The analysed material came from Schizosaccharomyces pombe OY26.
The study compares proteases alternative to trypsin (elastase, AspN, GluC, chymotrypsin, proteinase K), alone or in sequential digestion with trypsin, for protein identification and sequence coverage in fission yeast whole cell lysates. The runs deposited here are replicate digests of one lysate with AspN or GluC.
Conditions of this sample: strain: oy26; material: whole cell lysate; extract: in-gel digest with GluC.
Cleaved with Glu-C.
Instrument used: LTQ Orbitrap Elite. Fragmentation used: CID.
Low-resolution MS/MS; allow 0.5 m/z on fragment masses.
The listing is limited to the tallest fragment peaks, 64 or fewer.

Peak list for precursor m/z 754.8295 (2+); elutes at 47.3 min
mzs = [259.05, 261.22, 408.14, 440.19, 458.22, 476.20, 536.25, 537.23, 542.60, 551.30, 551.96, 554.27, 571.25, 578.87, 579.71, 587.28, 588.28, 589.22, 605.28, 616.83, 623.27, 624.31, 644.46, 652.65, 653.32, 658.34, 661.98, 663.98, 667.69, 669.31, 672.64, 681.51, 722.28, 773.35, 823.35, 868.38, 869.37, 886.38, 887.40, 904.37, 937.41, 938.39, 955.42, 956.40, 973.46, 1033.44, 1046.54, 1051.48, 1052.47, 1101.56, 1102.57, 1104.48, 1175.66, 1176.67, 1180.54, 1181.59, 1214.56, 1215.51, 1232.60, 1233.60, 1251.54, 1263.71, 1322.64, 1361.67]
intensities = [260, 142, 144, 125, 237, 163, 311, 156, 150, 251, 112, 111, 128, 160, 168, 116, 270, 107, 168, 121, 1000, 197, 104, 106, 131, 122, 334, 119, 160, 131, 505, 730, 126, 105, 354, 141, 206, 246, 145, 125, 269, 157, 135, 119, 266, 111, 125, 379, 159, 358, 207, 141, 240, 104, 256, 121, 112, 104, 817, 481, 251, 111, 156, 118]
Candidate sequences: {"SVAAENNAESKMEE": "99%"}
PTMs: none
Calculated mass: 1507.6461 Da
Backbone bonds with an ion: 11 of 13
Species: Schizosaccharomyces pombe
Measured neutral mass: 1507.644 Da
Residues whose order the peaks leave open: S1-V2, A8-E9
Ion assignments:
623.27  y5
1232.60  b12
681.51  b13²⁺
1233.60  b12 isotope
1051.48  y9
1101.56  b11
823.35  y7
661.98  y12²⁺
536.25  y4
937.41  y8
973.46  b10
1180.54  y10
1251.54  y11
886.38  b9
458.22  b5
1102.57  b11 isotope
869.37  b9-NH3
624.31  y5 isotope
605.28  y5-H2O
1052.47  y9 isotope
938.39  y8 isotope
1322.64  y12
887.40  b9 isotope
408.14  y3
868.38  b9-H2O
955.42  b10-H2O
669.31  b7-NH3
440.19  b5-H2O
658.34  a7
1181.59  y10 isotope
1361.67  b13
1214.56  b12-H2O
554.27  b6-H2O
1033.44  y9-H2O